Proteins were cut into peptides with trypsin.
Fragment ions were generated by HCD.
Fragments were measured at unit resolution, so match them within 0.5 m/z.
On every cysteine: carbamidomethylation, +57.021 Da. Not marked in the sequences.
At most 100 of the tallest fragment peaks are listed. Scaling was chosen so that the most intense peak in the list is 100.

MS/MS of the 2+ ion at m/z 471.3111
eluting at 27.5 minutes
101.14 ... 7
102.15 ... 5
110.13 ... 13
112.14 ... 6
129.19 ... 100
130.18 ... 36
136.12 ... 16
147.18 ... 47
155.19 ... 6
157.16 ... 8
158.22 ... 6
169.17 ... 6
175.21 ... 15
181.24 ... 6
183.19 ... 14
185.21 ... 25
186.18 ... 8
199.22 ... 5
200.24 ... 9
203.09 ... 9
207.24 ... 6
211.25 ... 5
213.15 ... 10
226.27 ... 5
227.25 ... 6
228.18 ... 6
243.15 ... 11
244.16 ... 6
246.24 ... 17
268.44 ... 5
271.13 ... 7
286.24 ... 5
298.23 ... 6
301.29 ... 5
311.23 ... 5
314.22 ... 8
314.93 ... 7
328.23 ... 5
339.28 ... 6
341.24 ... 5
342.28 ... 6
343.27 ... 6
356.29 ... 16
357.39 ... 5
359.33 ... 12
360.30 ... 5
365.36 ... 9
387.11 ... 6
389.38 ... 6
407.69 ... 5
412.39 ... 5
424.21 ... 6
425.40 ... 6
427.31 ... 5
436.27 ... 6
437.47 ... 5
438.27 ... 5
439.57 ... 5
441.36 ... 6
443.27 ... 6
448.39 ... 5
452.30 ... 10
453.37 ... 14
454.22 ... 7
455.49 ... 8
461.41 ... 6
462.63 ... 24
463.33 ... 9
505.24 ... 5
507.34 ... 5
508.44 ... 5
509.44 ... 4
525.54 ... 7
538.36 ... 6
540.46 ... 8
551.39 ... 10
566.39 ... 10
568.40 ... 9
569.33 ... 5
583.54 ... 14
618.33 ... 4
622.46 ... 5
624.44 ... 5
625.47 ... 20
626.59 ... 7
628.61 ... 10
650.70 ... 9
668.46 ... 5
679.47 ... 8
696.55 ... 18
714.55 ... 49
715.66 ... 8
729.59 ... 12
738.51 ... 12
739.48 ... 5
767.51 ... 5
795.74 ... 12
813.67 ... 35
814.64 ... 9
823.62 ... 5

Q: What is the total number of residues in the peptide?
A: 9 residues in total.

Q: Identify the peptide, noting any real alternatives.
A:
1. KVGNAILVK (confidence 0.99)

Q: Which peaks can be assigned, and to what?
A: 129.19 = y1-H2O, 714.55 = y7, 147.18 = y1, 813.67 = y8, 462.63 = prec-H2O++, 696.55 = b7, 246.24 = y2, 583.54 = b6, 453.37 = b5-NH3, 359.33 = y3, 795.74 = b8, 566.39 = b6-NH3, 452.30 = b5-H2O, 200.24 = a2, 814.64 = y8 M+1, 679.47 = b7-NH3, 715.66 = y7 M+1, 101.14 = a1, 211.25 = b2-NH3